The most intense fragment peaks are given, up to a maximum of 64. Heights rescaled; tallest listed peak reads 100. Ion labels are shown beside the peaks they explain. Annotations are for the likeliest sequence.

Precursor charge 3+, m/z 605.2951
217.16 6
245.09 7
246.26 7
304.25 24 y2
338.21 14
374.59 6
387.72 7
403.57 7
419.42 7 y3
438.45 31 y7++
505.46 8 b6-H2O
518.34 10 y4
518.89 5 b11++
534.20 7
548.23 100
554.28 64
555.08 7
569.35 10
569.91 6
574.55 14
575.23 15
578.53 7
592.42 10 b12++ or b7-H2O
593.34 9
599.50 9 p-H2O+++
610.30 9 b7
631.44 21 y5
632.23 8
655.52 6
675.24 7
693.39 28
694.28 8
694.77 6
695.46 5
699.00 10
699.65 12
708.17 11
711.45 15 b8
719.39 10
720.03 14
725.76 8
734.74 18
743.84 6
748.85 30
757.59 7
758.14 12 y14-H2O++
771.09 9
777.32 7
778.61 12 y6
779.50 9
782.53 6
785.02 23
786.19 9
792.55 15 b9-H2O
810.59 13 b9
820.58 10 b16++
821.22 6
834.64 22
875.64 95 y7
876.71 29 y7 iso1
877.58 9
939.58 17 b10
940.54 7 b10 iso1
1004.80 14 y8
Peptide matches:
* SHGSGPSTVEPFLVDER, firm, 99%
Modifications: none; Elemental formula: C78H120N22O28; Calculated mass: 1812.8642 Da; Explained intensity: 39%; Bonds covered: 10 of 16; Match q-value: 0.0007; Observed mass: 1812.863 Da; Peptide ends: one end was not made by the enzyme

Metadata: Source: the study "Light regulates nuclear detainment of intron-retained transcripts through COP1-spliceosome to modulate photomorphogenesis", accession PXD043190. Species of origin: Arabidopsis thaliana. Sample details: genotype: DCS4 overexpression (Flag tag); treatment: immunoprecipitation bait DCS4 (Flag tag). The proteins underwent trypsin digestion. Instrument used: Orbitrap Fusion. Fragmentation used: HCD. Fragment m/z values are accurate only to about 0.5.